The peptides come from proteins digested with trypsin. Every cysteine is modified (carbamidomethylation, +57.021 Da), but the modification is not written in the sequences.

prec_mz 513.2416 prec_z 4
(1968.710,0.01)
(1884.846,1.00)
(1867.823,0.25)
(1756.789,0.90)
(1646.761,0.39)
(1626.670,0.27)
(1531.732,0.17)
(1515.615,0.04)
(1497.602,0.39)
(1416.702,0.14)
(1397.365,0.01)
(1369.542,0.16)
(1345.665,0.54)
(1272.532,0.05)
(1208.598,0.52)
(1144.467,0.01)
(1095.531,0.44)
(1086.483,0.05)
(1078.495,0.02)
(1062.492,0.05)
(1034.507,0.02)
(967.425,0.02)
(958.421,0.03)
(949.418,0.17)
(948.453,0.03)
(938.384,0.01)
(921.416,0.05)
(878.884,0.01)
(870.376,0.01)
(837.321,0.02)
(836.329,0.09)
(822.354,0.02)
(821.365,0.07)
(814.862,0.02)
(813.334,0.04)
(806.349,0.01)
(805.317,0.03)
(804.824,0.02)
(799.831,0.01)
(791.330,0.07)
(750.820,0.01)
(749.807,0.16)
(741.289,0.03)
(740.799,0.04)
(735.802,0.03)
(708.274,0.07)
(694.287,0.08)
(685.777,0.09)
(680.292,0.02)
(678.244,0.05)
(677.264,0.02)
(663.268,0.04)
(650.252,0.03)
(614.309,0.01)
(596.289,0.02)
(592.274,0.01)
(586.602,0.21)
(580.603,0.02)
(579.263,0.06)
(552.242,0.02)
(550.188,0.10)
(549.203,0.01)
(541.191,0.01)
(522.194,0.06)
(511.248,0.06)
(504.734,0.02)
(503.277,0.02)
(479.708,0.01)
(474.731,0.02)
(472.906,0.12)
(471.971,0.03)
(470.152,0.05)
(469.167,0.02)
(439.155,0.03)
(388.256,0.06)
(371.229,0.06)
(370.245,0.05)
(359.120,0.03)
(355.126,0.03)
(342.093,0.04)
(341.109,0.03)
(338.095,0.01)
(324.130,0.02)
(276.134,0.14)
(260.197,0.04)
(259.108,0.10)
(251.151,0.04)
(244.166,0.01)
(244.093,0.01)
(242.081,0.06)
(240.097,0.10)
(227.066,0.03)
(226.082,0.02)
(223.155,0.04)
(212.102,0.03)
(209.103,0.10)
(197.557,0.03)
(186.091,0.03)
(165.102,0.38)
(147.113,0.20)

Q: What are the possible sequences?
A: FQQDDAHIFCREDQIK
Confidence: firm, 99%
Other possibilities: none

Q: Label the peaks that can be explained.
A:
1345.665 → y10
1208.598 → y9
1095.531 → y8
1646.761 → y13
147.113 → y1
1531.732 → y12
276.134 → b2
1416.702 → y11
472.906 → y11+++
259.108 → b2-NH3
209.103 → internal AH
511.248 → y12+++
371.229 → y3-NH3
388.256 → y3
370.245 → y3-H2O
260.197 → y2
223.155 → internal HI-CO
251.151 → internal HI
948.453 → y7
439.155 → internal DDAH
359.120 → internal QDD
474.731 → y7++
324.130 → internal DAH
503.277 → y4
1078.495 → y8-NH3
596.289 → y9-NH3++
614.309 → y5-H2O
592.274 → y14+++
244.093 → internal QD

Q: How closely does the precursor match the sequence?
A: The calculated m/z is 513.2416, so the error is -0.1 ppm.